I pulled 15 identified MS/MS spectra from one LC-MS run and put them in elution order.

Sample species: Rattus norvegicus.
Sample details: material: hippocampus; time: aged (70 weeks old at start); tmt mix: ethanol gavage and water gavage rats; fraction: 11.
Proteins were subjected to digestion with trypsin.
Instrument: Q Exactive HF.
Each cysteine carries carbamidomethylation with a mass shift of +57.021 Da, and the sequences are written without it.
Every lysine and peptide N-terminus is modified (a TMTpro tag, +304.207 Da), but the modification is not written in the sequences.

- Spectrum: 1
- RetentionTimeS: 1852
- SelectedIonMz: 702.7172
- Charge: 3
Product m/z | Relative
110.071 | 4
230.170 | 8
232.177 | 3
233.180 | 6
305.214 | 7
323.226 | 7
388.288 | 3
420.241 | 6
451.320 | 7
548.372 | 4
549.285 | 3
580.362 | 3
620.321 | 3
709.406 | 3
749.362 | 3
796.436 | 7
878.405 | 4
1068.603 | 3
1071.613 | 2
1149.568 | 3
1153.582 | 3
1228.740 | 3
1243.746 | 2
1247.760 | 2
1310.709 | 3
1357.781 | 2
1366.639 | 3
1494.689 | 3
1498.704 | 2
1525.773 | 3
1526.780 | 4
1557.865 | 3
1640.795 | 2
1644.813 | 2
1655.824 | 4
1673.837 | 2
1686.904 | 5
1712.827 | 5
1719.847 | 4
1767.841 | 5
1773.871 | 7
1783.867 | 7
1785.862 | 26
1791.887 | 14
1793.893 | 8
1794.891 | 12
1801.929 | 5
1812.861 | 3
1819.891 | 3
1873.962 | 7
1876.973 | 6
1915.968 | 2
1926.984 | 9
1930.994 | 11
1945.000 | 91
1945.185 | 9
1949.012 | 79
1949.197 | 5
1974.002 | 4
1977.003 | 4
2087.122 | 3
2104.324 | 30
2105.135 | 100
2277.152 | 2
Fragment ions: 451.320 = y1; 580.362 = y2; 709.406 = y3; 796.436 = y4; 1228.740 = y5; 1357.781 = y6; 1557.865 = y8; 1686.904 = y9; 420.241 = b1; 549.285 = b2; 620.321 = b3; 749.362 = b4; 878.405 = b5; 1310.709 = b6; 1526.780 = b8; 1655.824 = b9; 305.214 = intact tag
Suggested sequence: DEAEEKSEEK (probable, 90%)

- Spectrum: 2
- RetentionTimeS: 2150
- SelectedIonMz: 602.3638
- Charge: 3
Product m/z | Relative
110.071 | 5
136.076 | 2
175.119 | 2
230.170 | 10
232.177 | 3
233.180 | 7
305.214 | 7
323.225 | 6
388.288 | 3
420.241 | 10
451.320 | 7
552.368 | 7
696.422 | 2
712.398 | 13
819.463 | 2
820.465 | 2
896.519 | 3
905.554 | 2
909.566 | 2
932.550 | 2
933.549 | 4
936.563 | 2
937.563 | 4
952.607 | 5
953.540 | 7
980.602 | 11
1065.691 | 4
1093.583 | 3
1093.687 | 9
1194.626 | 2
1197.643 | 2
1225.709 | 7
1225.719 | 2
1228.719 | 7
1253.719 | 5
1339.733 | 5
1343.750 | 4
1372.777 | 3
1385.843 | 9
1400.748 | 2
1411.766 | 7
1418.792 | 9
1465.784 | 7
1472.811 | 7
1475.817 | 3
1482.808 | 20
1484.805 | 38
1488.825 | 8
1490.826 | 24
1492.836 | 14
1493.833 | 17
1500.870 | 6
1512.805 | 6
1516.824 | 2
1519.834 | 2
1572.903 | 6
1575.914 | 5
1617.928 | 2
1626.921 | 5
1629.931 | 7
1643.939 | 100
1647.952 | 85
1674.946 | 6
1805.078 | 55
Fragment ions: 451.320 = y1; 552.368 = y2; 712.398 = y3; 896.519 = y5; 953.540 = y6; 1385.843 = y7; 420.241 = b1; 909.566 = b3; 980.602 = b4; 1093.687 = b5; 1253.719 = b6; 952.607 = a4; 1065.691 = a5; 1225.719 = a6; 1805.078 = prec; 305.214 = intact tag
Suggested sequence: DKGAICTK (probable, 90%)

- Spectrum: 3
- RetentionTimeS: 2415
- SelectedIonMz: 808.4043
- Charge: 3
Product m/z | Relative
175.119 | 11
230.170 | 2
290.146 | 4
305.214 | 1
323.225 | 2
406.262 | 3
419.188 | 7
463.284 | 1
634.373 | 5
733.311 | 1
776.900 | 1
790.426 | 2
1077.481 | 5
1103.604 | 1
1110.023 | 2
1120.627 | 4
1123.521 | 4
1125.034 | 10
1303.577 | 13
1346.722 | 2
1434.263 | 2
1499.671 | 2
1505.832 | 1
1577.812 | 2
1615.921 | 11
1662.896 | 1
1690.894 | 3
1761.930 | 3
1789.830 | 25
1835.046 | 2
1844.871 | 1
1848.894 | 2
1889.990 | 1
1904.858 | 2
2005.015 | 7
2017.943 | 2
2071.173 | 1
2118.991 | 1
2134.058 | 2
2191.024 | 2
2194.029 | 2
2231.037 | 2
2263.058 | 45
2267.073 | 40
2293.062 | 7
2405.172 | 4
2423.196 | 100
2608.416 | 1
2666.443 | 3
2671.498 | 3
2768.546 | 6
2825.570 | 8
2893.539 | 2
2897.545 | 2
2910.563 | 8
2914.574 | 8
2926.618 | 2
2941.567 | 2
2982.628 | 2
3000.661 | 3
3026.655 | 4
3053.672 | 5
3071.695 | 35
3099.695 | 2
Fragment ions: 175.119 = y1; 290.146 = y2; 419.188 = y3; 733.311 = y6; 1077.481 = y10; 1303.577 = y12; 1789.830 = y17; 1904.858 = y18; 2017.943 = y19; 406.262 = b1; 634.373 = b3; 1120.627 = b8; 1346.722 = b10; 1577.812 = b13; 1690.894 = b14; 1761.930 = b15; 1889.990 = b16; 2005.015 = b17; 2134.058 = b18; 1499.671 = y14-NH3; 790.426 = b5-H2O; 1103.604 = b8-NH3; 1662.896 = a14; 2423.196 = prec; 305.214 = intact tag
Suggested sequence: TLDSSVGRPEGSSLAQDEDR (confident, 99%)

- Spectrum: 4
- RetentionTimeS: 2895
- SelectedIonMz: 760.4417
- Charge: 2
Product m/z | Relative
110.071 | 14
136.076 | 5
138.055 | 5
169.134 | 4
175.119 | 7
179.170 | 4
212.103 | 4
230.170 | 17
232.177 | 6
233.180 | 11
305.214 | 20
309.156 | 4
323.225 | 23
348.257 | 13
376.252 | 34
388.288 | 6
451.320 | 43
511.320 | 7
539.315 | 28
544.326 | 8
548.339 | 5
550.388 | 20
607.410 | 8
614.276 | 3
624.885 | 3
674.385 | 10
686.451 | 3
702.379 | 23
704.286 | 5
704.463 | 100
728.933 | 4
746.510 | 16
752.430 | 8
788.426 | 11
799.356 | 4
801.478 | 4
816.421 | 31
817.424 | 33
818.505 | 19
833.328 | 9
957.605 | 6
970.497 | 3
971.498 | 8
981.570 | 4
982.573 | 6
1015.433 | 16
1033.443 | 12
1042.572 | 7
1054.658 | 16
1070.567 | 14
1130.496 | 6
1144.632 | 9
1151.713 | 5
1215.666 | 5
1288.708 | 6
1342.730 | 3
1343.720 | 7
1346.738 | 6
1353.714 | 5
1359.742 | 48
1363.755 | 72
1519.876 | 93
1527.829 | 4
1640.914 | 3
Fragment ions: 451.320 = y1; 550.388 = y2; 607.410 = y3; 704.463 = y4; 818.505 = y5; 981.570 = y6; 1144.632 = y7; 376.252 = b1; 539.315 = b2; 702.379 = b3; 816.421 = b4; 970.497 = b6; 686.451 = y4-H2O; 801.478 = y5-NH3; 348.257 = a1; 511.320 = a2; 674.385 = a3; 788.426 = a4; 1519.876 = prec; 136.076 = immonium Y; 305.214 = intact tag
Suggested sequence: AYYNPGVK (confident, 99%)

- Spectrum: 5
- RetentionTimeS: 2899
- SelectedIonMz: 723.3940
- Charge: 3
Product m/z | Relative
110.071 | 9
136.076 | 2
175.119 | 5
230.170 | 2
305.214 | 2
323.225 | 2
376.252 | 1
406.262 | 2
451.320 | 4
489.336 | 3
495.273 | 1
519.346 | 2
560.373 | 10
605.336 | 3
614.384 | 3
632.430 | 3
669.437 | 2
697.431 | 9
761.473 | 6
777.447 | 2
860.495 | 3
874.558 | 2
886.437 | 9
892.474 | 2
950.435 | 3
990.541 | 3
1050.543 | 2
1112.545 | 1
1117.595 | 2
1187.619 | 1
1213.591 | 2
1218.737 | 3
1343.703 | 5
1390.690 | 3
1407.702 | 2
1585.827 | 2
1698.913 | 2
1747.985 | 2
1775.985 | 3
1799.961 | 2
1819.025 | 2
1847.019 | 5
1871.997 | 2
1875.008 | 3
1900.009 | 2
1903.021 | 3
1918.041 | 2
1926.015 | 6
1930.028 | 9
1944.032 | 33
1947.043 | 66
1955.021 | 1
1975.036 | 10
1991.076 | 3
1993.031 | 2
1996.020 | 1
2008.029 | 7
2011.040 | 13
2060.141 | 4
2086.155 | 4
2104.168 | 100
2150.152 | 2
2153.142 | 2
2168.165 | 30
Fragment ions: 175.119 = y1; 950.435 = y9; 1407.702 = y13; 406.262 = b1; 519.346 = b2; 632.430 = b3; 761.473 = b4; 874.558 = b5; 1218.737 = b8; 1775.985 = b14; 1847.019 = b15; 886.437 = y9-CH4SO; 1343.703 = y13-CH4SO; 1585.827 = y15-CH4SO; 1698.913 = y16-CH4SO; 1747.985 = a14; 1819.025 = a15; 2168.165 = prec; 305.214 = intact tag
Suggested sequence: TILEITSRPQASSSAM[+15.9949]R (probable, 90%)

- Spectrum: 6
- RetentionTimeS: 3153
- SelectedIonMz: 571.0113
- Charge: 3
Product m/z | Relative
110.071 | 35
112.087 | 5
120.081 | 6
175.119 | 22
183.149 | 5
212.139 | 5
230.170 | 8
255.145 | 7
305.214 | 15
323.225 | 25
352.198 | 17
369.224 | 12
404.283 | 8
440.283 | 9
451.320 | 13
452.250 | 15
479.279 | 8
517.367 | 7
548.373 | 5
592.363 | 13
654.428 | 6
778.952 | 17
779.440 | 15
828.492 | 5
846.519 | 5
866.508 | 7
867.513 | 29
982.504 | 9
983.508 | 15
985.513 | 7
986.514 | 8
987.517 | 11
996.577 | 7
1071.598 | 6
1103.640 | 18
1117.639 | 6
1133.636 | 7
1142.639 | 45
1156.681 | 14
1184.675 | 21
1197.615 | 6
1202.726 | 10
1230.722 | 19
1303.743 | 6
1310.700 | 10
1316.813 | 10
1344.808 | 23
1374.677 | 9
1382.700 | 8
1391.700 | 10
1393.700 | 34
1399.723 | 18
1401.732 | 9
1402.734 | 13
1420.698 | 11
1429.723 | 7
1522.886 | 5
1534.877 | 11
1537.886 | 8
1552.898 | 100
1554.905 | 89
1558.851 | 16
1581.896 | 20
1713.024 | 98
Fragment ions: 175.119 = y1; 369.224 = y3; 866.508 = y8; 479.279 = b2; 592.363 = b3; 255.145 = y2-NH3; 352.198 = y3-NH3; 828.492 = b5-NH3; 112.087 = immonium R-NH3; 305.214 = intact tag
Suggested sequence: SSLPRPSSILPPR (probable, 90%)

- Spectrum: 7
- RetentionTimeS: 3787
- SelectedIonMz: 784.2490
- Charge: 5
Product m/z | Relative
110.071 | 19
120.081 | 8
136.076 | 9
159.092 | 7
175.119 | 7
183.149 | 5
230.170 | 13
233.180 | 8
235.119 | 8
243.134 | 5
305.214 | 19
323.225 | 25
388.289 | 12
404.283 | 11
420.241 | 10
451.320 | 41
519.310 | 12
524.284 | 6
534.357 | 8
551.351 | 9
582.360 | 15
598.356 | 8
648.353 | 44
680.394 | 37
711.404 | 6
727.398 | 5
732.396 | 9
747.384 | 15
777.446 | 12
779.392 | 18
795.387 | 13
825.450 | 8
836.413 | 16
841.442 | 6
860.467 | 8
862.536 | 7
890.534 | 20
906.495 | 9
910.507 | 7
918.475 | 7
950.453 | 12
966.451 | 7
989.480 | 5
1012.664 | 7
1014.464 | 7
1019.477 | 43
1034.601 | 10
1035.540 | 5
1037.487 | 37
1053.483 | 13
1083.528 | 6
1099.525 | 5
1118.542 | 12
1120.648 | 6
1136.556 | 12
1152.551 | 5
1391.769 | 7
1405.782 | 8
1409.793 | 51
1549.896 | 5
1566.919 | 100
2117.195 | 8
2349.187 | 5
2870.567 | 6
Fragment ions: 451.320 = y1; 1012.664 = y3; 404.283 = b1; 551.351 = b2; 680.394 = b3; 777.446 = b4; 890.534 = b5; 862.536 = a5; 110.071 = immonium H; 120.081 = immonium F; 136.076 = immonium Y; 305.214 = intact tag
Suggested sequence: VFEPLPHENKPLTLSSYQTDKEK (probable, 90%)

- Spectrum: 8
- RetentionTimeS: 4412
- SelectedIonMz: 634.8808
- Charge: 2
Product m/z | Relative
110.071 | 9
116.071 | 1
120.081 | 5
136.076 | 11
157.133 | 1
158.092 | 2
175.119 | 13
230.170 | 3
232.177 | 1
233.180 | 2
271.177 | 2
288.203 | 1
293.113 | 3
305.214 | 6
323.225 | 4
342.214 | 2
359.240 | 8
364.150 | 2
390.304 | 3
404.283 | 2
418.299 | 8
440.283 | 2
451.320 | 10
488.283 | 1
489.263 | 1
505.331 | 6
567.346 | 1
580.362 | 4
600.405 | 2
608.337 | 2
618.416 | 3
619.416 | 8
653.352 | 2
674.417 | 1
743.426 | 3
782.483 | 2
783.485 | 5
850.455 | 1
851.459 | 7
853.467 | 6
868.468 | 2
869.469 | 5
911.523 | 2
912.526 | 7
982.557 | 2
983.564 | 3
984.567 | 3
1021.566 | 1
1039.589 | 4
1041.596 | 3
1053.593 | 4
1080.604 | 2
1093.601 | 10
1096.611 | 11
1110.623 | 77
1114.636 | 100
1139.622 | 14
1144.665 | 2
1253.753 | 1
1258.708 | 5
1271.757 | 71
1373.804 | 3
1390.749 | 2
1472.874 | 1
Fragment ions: 175.119 = y1; 288.203 = y2; 359.240 = y3; 488.283 = y4; 851.459 = y7; 418.299 = b1; 505.331 = b2; 618.416 = b3; 158.092 = y1-NH3; 271.177 = y2-NH3; 342.214 = y3-NH3; 600.405 = b3-H2O; 390.304 = a1; 136.076 = immonium Y; 305.214 = intact tag
Suggested sequence: LSIYEALR (probable, 90%)

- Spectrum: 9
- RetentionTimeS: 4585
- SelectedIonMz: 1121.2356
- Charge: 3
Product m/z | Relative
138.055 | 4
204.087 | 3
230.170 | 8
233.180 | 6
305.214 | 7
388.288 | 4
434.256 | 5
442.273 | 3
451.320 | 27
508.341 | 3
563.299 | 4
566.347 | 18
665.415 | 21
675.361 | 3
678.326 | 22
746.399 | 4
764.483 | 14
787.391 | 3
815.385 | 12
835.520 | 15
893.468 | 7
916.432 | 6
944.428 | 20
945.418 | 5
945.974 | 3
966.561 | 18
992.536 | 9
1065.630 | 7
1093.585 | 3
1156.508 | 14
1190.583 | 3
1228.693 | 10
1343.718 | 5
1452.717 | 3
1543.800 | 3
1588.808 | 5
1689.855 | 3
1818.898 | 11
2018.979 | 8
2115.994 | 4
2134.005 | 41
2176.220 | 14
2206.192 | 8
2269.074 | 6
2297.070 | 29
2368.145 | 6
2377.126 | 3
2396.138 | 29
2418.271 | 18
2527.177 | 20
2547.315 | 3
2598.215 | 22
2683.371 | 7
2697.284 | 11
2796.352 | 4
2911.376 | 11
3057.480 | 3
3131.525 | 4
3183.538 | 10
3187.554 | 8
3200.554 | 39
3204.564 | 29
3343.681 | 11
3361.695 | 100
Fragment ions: 451.320 = y1; 566.347 = y2; 665.415 = y3; 764.483 = y4; 835.520 = y5; 966.561 = y6; 1065.630 = y7; 1228.693 = y8; 1343.718 = y9; 1543.800 = y11; 2206.192 = y14; 2418.271 = y16; 2547.315 = y17; 434.256 = b1; 563.299 = b2; 678.326 = b3; 815.385 = b4; 944.428 = b5; 1156.508 = b7; 1588.808 = b8; 1689.855 = b9; 1818.898 = b10; 2018.979 = b12; 2134.005 = b13; 2297.070 = b14; 2396.138 = b15; 2527.177 = b16; 2598.215 = b17; 2697.284 = b18; 2796.352 = b19; 2911.376 = b20; 2115.994 = b13-H2O; 787.391 = a4; 916.432 = a5; 2269.074 = a14; 2368.145 = a15; 3361.695 = prec; 305.214 = intact tag
Suggested sequence: EEDHEPDKTEAEDYVMAVVDK (confident, 99%)

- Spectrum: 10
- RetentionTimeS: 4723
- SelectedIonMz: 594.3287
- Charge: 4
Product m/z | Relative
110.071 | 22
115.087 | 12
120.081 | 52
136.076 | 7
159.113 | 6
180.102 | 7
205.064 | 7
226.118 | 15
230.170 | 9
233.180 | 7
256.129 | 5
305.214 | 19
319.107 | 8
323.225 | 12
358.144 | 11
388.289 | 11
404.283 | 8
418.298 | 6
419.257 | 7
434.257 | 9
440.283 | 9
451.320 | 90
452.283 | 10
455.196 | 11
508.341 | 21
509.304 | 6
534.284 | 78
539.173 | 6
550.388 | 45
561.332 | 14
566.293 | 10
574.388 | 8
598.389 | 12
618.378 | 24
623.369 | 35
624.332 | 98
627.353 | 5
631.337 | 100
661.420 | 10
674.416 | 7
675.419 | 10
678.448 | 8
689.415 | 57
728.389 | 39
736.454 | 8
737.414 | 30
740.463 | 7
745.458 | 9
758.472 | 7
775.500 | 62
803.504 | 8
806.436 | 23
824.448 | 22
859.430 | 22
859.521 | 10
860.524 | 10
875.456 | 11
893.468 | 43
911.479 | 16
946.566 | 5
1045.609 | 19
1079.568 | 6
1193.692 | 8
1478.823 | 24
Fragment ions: 451.320 = y1; 550.388 = y2; 678.448 = y3; 775.500 = y4; 946.566 = y6; 452.283 = b1; 509.304 = b2; 624.332 = b3; 737.414 = b4; 824.448 = b5; 911.479 = b6; 661.420 = y3-NH3; 758.472 = y4-NH3; 806.436 = b5-H2O; 893.468 = b6-H2O; 1079.568 = b8-H2O; 205.064 = internal M[+15.9949]G; 226.118 = internal PQ; 319.107 = internal M[+15.9949]GN; 120.081 = immonium F; 305.214 = intact tag
Suggested sequence: FGDLSSVSAIM[+15.9949]GNPQVK (confident, 99%)
Likely also present: VVDALGNAIDGK/3 at m/z 594.02, with 508.341 = y2; 618.378 = b3; 623.369 = y3; 689.415 = b4; 736.454 = y4; 859.521 = b6

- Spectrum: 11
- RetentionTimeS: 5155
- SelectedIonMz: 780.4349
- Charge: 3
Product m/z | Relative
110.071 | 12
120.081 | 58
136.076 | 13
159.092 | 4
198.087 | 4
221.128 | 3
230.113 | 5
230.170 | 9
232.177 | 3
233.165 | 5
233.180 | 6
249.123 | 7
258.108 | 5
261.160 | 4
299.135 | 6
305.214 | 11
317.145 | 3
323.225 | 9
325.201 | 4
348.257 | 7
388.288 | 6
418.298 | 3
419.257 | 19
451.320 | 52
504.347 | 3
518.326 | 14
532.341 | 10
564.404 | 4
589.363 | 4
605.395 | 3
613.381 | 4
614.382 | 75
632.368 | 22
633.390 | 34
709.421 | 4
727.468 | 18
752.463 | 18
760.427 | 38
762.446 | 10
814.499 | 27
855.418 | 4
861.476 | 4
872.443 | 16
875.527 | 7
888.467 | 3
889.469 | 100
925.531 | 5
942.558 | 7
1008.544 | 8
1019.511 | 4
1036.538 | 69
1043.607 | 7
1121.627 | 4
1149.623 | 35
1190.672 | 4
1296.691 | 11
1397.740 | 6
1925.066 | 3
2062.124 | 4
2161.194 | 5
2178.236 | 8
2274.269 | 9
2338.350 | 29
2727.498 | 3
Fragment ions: 451.320 = y1; 614.382 = y2; 727.468 = y3; 814.499 = y4; 942.558 = y5; 1043.607 = y6; 1190.672 = y7; 419.257 = b1; 518.326 = b2; 632.368 = b3; 760.427 = b4; 889.469 = b5; 1036.538 = b6; 1149.623 = b7; 1296.691 = b8; 1397.740 = b9; 925.531 = y5-NH3; 872.443 = b5-NH3; 1019.511 = b6-NH3; 861.476 = a5; 1008.544 = a6; 1121.627 = a7; 221.128 = internal FT-CO; 230.113 = internal TQ; 233.165 = internal FL-CO; 249.123 = internal FT; 258.108 = internal QE; 261.160 = internal FL; 299.135 = internal TQS-H2O; 317.145 = internal TQS; 120.081 = immonium F; 136.076 = immonium Y; 305.214 = intact tag
Suggested sequence: NVNQEFLFTQSLYK (confident, 99%)

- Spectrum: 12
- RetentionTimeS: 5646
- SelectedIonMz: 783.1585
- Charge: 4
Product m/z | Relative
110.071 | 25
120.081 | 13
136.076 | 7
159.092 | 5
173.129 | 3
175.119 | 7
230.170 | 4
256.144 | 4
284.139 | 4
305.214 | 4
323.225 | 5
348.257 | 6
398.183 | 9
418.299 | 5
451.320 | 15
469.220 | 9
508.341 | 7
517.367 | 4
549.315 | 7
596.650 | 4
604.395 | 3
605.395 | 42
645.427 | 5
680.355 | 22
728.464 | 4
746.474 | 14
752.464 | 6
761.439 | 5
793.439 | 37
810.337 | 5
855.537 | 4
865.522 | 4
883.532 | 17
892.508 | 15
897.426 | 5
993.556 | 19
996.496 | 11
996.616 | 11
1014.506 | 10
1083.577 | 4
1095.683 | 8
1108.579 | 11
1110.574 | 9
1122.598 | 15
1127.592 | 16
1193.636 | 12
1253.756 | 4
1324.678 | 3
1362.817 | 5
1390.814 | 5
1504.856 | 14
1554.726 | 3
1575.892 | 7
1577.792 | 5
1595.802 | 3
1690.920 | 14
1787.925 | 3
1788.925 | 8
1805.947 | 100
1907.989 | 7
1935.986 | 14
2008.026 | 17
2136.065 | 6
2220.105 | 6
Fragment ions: 175.119 = y1; 549.315 = y4; 680.355 = y5; 793.439 = y6; 892.508 = y7; 993.556 = y8; 1122.598 = y9; 1193.636 = y10; 1324.678 = y11; 1554.726 = y13; 418.299 = b1; 517.367 = b2; 645.427 = b4; 746.474 = b5; 883.532 = b6; 996.616 = b7; 1095.683 = b8; 1253.756 = b10; 1390.814 = b11; 1504.856 = b12; 1575.892 = b13; 1690.920 = b14; 1805.947 = b15; 2008.026 = b17; 728.464 = b5-H2O; 865.522 = b6-H2O; 1787.925 = b15-H2O; 1788.925 = b15-NH3; 2220.105 = b19-H2O; 855.537 = a6; 1362.817 = a11; 110.071 = immonium H; 120.081 = immonium F; 305.214 = intact tag
Suggested sequence: LVGATHIVTGHNADDMAETVLMNFLR (confident, 99%)

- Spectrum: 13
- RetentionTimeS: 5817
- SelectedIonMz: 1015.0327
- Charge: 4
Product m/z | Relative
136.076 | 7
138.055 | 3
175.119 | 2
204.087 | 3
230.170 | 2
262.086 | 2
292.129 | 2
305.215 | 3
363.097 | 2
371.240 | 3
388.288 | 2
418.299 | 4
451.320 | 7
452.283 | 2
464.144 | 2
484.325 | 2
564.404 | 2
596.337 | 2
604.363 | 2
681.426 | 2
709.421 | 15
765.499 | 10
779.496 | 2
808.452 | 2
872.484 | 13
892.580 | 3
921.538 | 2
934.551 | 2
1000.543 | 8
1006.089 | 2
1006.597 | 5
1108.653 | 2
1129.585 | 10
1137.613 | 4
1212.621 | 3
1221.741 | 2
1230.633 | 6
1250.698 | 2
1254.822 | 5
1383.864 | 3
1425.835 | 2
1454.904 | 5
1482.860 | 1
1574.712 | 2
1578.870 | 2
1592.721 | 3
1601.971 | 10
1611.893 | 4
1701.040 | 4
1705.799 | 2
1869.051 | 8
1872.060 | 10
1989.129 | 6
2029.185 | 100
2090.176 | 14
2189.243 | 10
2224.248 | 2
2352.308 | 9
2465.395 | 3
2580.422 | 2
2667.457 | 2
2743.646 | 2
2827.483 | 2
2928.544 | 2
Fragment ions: 175.119 = y1; 371.240 = y3; 484.325 = y4; 765.499 = y7; 1254.822 = y9; 1383.864 = y10; 1454.904 = y11; 1601.971 = y12; 1701.040 = y13; 1989.129 = y15; 2090.176 = y16; 2189.243 = y17; 2352.308 = y18; 2465.395 = y19; 2580.422 = y20; 2667.457 = y21; 2827.483 = y22; 2928.544 = y23; 452.283 = b1; 596.337 = b3; 709.421 = b4; 872.484 = b5; 1000.543 = b6; 1129.585 = b7; 1230.633 = b8; 1592.721 = b11; 1705.799 = b12; 1212.621 = b8-H2O; 1574.712 = b11-H2O; 681.426 = a4; 262.086 = internal TC; 292.129 = internal YQ; 363.097 = internal CSD; 464.144 = internal TCSD; 136.076 = immonium Y; 305.215 = intact tag
Suggested sequence: FSGLYQETCSDLYVTCQVFAEGKPLALPVR (confident, 99%)

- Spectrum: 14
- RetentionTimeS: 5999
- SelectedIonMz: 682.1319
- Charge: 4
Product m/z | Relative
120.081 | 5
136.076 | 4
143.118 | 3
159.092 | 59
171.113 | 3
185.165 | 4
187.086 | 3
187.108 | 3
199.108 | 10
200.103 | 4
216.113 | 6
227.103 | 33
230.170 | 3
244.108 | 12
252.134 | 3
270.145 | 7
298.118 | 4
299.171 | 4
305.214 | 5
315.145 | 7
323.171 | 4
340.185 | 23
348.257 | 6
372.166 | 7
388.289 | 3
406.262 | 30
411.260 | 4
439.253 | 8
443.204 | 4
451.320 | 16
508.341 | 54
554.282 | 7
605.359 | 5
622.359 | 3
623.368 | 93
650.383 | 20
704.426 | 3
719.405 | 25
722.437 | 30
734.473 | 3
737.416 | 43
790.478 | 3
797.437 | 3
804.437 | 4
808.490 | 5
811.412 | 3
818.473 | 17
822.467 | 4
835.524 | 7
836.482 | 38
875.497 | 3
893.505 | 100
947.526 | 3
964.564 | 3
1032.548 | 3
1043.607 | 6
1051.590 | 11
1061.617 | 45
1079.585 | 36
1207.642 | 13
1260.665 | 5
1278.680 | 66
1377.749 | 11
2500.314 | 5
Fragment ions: 451.320 = y1; 508.341 = y2; 623.368 = y3; 722.437 = y4; 835.524 = y5; 964.564 = y6; 1061.617 = y7; 406.262 = b1; 650.383 = b3; 737.416 = b4; 836.482 = b5; 893.505 = b6; 1079.585 = b7; 1207.642 = b8; 1278.680 = b9; 1377.749 = b10; 605.359 = y3-H2O; 704.426 = y4-H2O; 1043.607 = y7-H2O; 622.359 = y9-H2O²⁺; 719.405 = b4-H2O; 818.473 = b5-H2O; 875.497 = b6-H2O; 1260.665 = b9-H2O; 808.490 = a5; 1051.590 = a7; 143.118 = internal AV-CO; 171.113 = internal AV; 187.108 = internal SV; 199.108 = internal PE-CO; 200.103 = internal QA; 216.113 = internal GW-CO; 227.103 = internal PE; 244.108 = internal GW; 299.171 = internal QAV; 315.145 = internal WQ; 340.185 = internal PEL; 372.166 = internal GWQ; 439.253 = internal VPEL; 443.204 = internal GWQA; 554.282 = internal PELVD; 120.081 = immonium F; 159.092 = immonium W; 305.214 = intact tag
Suggested sequence: TPFSVGWQAVSTVPELVDGK (confident, 99%)

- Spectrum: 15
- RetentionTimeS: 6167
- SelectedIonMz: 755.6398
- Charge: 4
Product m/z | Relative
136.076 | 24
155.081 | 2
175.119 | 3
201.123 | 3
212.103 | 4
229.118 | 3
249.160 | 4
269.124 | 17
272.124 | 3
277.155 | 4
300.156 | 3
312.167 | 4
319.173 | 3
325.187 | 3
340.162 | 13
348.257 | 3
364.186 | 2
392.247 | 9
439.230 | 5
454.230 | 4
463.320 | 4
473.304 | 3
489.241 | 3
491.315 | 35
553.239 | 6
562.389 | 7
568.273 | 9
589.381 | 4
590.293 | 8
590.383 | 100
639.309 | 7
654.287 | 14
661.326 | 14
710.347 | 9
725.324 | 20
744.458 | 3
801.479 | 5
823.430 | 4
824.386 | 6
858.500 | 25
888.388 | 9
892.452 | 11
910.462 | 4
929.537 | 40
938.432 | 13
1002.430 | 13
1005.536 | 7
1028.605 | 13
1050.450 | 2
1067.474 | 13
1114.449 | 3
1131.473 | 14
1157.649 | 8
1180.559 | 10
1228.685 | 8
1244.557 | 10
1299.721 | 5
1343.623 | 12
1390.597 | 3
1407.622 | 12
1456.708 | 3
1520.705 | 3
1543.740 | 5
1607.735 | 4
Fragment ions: 175.119 = y1; 319.173 = y3; 553.239 = y5; 654.287 = y6; 725.324 = y7; 888.388 = y8; 1002.430 = y9; 1131.473 = y10; 1244.557 = y11; 1407.622 = y12; 1520.705 = y13; 1607.735 = y14; 392.247 = b1; 491.315 = b2; 590.383 = b3; 744.458 = b5; 801.479 = b6; 858.500 = b7; 929.537 = b8; 1028.605 = b9; 1157.649 = b10; 1228.685 = b11; 1299.721 = b12; 489.241 = y5-CH4SO; 590.293 = y6-CH4SO; 661.326 = y7-CH4SO; 824.386 = y8-CH4SO; 938.432 = y9-CH4SO; 1067.474 = y10-CH4SO; 1114.449 = y10-NH3; 1180.559 = y11-CH4SO; 1343.623 = y12-CH4SO; 1390.597 = y12-NH3; 1456.708 = y13-CH4SO; 1543.740 = y14-CH4SO; 473.304 = b2-H2O; 463.320 = a2; 562.389 = a3; 155.081 = internal PG; 201.123 = internal LS; 212.103 = internal PGG; 229.118 = internal VE; 249.160 = internal IY-CO; 269.124 = internal PGGG; 272.124 = internal EAA; 277.155 = internal IY; 300.156 = internal AVE; 340.162 = internal PGGGA; 364.186 = internal SIY; 439.230 = internal PGGGAV; 136.076 = immonium Y
Suggested sequence: SVVPGGGAVEAALSIYLENYATSM[+15.9949]GSR (confident, 99%)